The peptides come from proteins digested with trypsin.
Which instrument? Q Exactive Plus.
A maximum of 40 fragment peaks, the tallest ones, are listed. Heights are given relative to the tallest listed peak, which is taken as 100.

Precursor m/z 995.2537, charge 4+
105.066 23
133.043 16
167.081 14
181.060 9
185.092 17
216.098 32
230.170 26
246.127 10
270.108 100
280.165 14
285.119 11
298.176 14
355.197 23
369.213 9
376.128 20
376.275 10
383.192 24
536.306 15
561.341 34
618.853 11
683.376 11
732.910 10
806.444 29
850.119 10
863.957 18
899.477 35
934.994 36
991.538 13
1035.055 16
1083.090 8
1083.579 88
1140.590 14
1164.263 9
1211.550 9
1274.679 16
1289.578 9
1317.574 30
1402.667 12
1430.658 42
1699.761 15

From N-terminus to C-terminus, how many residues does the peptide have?
31 amino acid residues.

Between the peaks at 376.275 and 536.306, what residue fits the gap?
Subtraction gives 160.031, which matches the residue mass of cysteine (C) with carbamidomethylation (160.031).

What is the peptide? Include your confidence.
SQC[+57.0215]LAEVERDELPGDLPSLAADFVEDK[+229.1629]EVC[+57.0215]K[+229.1629], 0.99

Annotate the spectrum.
133.043 = Imm-C(cam), 167.081 = internal PS-H2O, 185.092 = internal PS, 216.098 = b2+, 230.170 = cleaved tag, 270.108 = internal PGD, 280.165 = internal LPS-H2O, 298.176 = internal LPS, 369.213 = internal PSLA, 376.128 = b3+, 376.275 = y1+, 383.192 = internal LPGD, 536.306 = y2+, 561.341 = y5++, 618.853 = y6++, 683.376 = y7++, 732.910 = y8++, 806.444 = y9++, 850.119 = y19+++, 863.957 = y10++, 899.477 = y11++, 934.994 = y12++, 991.538 = y13++, 1035.055 = y14++, 1083.579 = y15++, 1274.679 = y19++, 1289.578 = a11+, 1317.574 = b11+, 1402.667 = a12+, 1430.658 = b12+, 1699.761 = b15+

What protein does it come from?
Albumin (ALB, P49822), residues 311 to 341.

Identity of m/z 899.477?
m/z 899.477 is y11++: the last 11 residues (ADFVEDKEVCK), charge 2+.

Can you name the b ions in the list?
b2, b3, b11, b12 and b15.

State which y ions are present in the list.
y1, y2, y5, y6, y7, y8, y9, y10, y11, y12, y13, y14, y15 and y19.